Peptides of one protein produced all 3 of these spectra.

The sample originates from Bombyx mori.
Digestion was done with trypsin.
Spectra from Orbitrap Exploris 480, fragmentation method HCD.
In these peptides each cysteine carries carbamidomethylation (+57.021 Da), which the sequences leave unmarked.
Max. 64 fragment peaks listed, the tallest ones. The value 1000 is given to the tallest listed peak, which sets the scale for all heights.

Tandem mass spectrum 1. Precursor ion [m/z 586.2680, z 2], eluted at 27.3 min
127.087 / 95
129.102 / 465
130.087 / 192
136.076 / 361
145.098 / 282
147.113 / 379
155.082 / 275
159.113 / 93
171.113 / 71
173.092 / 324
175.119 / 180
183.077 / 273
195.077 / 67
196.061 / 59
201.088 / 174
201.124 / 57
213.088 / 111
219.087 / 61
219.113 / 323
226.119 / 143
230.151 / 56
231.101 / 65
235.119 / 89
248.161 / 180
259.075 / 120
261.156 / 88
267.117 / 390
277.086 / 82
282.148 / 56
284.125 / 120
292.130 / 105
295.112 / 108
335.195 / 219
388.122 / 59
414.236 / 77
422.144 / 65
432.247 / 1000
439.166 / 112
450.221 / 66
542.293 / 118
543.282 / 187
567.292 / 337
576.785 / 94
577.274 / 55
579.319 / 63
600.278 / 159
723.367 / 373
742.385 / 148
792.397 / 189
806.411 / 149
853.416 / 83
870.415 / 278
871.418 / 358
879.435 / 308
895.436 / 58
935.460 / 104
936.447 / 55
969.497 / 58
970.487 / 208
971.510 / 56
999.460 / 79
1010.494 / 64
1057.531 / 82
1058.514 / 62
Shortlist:
#1 ATEM[Oxidation]YQPSTK (confidence 99%)
Ion assignments: [(432.247, "y4"), (129.102, "y1-H2O"), (147.113, "y1"), (723.367, "y6"), (136.076, "immonium Y"), (173.092, "b2"), (145.098, "a2"), (870.415, "y7"), (155.082, "b2-H2O"), (335.195, "y3"), (130.087, "y1-NH3"), (543.282, "y5-NH3"), (248.161, "y2"), (806.411, "y7-CH4SO"), (226.119, "int(QP)"), (259.075, "int(EM[Oxidation]-H2O)"), (284.125, "b3-H2O"), (542.293, "y5-H2O"), (439.166, "int(M[Oxidation]YQ)"), (213.088, "int(TE-H2O)"), (292.130, "int(YQ)"), (277.086, "int(EM[Oxidation])"), (999.460, "y8"), (414.236, "y4-H2O"), (231.101, "int(TE)"), (230.151, "y2-H2O"), (577.274, "p-H2O++")]

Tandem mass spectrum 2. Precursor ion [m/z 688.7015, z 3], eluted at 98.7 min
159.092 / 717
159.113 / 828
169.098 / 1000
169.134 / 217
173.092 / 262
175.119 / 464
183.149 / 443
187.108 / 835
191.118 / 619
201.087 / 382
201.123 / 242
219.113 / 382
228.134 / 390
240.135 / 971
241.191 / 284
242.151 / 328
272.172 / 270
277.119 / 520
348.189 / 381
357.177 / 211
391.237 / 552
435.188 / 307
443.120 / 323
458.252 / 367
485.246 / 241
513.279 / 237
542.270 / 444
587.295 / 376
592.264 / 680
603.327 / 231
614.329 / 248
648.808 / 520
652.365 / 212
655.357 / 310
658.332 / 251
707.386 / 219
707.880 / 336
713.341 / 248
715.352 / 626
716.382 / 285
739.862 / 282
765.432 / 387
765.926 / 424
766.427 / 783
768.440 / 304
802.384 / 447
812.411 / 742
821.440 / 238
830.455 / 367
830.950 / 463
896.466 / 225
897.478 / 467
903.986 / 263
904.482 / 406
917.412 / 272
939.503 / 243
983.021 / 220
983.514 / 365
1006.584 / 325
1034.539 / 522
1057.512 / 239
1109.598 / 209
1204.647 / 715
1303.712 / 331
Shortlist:
#1 VSAFEVQVGLHELLGHGSGK (confidence 99%)
Ion assignments: [(169.098, "b2-H2O"), (240.135, "b3-H2O"), (187.108, "b2"), (159.113, "a2"), (766.427, "y15++ iso1"), (1204.647, "y12"), (1034.539, "y10"), (897.478, "y9"), (830.950, "y16++ iso1"), (542.270, "y6"), (765.926, "y15++"), (904.482, "y17++ iso1"), (348.189, "y4"), (830.455, "y16++"), (983.514, "y19++ iso1"), (707.880, "y14-NH3++"), (1303.712, "y13"), (655.357, "y7"), (435.188, "int(SAFE)"), (768.440, "y8"), (716.382, "y14++"), (903.986, "y17++"), (939.503, "y18++"), (485.246, "y5"), (821.440, "y16-H2O++"), (983.021, "y19++"), (707.386, "y14-H2O++"), (652.365, "y13++"), (357.177, "int(EVQ)")]

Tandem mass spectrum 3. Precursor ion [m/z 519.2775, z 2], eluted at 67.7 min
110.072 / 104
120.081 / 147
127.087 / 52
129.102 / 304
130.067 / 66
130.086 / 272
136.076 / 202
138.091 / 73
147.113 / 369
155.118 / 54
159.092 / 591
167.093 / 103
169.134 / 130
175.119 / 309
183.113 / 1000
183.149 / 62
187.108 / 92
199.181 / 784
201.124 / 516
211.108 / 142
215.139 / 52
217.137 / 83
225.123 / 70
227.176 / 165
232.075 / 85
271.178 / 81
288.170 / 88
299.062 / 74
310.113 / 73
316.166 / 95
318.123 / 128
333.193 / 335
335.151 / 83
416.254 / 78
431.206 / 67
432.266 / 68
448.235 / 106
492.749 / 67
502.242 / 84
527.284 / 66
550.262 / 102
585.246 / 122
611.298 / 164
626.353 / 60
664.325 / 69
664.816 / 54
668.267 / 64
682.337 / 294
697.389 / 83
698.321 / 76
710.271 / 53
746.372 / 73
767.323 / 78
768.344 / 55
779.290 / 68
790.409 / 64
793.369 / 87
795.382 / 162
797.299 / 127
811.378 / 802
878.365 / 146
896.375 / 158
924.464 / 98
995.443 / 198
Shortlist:
#1 LIEAYICR (confidence 99%)
Ion assignments: [(811.378, "y6"), (199.181, "a2"), (175.119, "y1"), (682.337, "y5"), (136.076, "immonium Y"), (227.176, "b2"), (611.298, "y4"), (318.123, "y2-NH3"), (448.235, "y3"), (924.464, "y7"), (793.369, "y6-H2O"), (335.151, "y2"), (431.206, "y3-NH3")]

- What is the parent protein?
  Dipeptidyl peptidase 3 (101739960, A0A8R1WH64).

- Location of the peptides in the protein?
  LIEAYICR (238-245), VSAFEVQVGLHELLGHGSGK (479-498), ATEMYQPSTK (593-602).

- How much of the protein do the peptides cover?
  38 of 766 residues; coverage 5%.